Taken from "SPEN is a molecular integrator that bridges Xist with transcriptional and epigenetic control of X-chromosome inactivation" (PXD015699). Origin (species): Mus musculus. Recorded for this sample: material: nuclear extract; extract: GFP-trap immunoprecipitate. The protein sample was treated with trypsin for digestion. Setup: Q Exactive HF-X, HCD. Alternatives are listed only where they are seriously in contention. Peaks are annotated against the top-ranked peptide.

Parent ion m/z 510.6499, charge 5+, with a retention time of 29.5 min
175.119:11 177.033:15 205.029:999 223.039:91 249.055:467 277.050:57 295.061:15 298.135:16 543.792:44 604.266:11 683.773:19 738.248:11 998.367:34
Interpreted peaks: 543.792 y9++ | 604.266 b10++
First choice: HSDPWGRQDQQQPDRPFNRGK (60%) or anything else (40%)